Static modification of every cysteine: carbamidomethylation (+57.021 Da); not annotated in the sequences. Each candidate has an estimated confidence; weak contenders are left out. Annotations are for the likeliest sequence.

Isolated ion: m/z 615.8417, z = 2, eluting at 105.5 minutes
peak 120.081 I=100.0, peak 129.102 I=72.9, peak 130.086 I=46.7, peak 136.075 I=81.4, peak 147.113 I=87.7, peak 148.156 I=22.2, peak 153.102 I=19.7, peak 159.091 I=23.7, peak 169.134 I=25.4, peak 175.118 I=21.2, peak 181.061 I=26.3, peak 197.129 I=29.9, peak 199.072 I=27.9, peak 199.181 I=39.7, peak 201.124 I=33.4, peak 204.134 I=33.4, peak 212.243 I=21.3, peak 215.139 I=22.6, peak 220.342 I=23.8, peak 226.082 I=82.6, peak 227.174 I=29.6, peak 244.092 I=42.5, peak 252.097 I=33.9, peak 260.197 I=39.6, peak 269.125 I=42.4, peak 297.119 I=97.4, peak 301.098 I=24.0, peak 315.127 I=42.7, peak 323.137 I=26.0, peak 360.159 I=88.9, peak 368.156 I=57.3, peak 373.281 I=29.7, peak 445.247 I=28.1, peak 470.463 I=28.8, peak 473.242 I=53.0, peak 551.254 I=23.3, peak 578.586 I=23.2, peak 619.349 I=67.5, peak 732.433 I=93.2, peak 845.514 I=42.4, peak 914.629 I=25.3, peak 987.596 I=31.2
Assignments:
| m/z | ion |
|---|---|
| 147.113 | y1+ |
| 260.197 | y2+ |
| 373.281 | y3+ |
| 619.349 | y5+ |
| 732.433 | y6+ |
| 845.514 | y7+ |
| 987.596 | y9+ |
| 244.092 | b2+ |
| 315.127 | b3+ |
| 129.102 | y1-H2O+ |
| 130.086 | y1-NH3+ |
| 226.082 | b2-H2O+ |
| 297.119 | b3-H2O+ |
| 368.156 | b4-H2O+ |
| 199.181 | internal-II-CO |
| 227.174 | internal-II |
| 360.159 | internal-IMD |
| 473.242 | internal-IIMD |
Shortlist:
1) ENAAIIMDILK	0.99
Formula: C54H95N13O17S | Share of listed intensity explained: 58% | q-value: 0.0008 | Order taken from the database: E1-N2, M7-D8

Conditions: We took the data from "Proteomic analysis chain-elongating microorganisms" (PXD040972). Conditions of this sample: organism: Clostridium kluyveri-dominated enrichment culture; material: cell pellet; medium: mineral medium. Proteolysis was carried out with trypsin. The spectra come from Q Exactive, and fragmentation was by HCD.